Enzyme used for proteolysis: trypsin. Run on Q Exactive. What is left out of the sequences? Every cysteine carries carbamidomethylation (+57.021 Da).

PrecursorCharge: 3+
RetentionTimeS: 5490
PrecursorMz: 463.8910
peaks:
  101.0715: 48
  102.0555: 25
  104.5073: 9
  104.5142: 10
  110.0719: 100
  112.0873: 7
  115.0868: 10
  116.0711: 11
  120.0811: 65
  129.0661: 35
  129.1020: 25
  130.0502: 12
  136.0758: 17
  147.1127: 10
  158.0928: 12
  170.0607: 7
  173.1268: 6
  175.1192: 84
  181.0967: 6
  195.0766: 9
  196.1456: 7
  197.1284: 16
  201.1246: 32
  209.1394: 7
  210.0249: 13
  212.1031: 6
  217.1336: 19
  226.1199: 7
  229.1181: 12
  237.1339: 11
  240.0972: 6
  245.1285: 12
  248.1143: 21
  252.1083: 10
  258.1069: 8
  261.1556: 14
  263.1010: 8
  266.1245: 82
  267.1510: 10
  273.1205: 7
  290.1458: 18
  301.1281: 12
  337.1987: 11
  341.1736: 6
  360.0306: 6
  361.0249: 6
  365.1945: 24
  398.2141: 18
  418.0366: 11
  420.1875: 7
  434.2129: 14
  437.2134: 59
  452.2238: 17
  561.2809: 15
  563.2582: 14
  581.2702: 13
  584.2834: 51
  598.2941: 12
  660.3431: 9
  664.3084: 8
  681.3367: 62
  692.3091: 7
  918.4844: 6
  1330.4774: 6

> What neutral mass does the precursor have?
Subtract 1.00728 from the m/z and multiply the result by 3: 1388.651 Da.

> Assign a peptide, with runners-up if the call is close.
{"GAHVSEQPFFDR": "99%"}

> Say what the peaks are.
110.0719 -> immonium H, 175.1192 -> y1, 266.1245 -> b3, 120.0811 -> immonium F, 681.3367 -> y5, 437.2134 -> y3, 584.2834 -> y4, 101.0715 -> a2, 129.0661 -> b2, 102.0555 -> immonium E, 365.1945 -> b4, 248.1143 -> b3-H2O, 217.1336 -> int. PF-CO, 290.1458 -> y2, 452.2238 -> b5, 563.2582 -> b6-H2O, 434.2129 -> b5-H2O, 581.2702 -> b6, 245.1285 -> int. PF, 158.0928 -> y1-NH3, 237.1339 -> int. HV, 337.1987 -> a4, 263.1010 -> int. FD, 258.1069 -> int. EQ, 664.3084 -> y5-NH3, 692.3091 -> b7-NH3, 273.1205 -> y2-NH3, 226.1199 -> int. QP, 112.0873 -> immonium R-NH3, 209.1394 -> int. HV-CO, 420.1875 -> y3-NH3, 240.0972 -> int. EQ-H2O, 341.1736 -> y5++